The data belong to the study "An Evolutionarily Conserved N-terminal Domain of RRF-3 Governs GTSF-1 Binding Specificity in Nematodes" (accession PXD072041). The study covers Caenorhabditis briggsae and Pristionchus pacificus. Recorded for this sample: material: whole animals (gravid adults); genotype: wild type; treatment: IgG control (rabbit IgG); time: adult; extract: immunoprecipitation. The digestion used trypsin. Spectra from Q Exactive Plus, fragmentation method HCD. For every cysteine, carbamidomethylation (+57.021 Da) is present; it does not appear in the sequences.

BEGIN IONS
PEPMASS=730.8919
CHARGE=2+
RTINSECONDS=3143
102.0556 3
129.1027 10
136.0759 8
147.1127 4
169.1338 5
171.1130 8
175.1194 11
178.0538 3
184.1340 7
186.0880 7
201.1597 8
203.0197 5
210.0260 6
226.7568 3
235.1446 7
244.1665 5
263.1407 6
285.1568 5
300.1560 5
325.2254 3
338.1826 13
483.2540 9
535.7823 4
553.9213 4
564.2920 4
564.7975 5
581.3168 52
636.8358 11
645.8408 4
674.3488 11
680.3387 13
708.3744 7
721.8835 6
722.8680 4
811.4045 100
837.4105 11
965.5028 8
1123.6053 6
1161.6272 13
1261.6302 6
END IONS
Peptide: LGEPVKEQLEYR (99%)
Mods: none | Monoisotopic mass: 1459.7671 Da | Precursor mass error: +1.5 ppm | Matched intensity: 46% | Backbone bonds with an ion: 8 of 11 | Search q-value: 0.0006 | Protein: Helicase (WBGene00104976, A0A2A6BB78) | Residues: 1114-1125 | Measured neutral mass: 1459.769 Da
Assignments:
ion	m/z
y1	175.1194
y2	338.1826
y5	708.3744
y6	837.4105
y7	965.5028
y7++	483.2540
y9	1161.6272
y9++	581.3168
y10++	645.8408
y11++	674.3488
b2	171.1130
b3	300.1560
b10	1123.6053
y10-H2O++	636.8358
precursor-H2O++	721.8835
int. PVK	325.2254
imm. E	102.0556
imm. Y	136.0759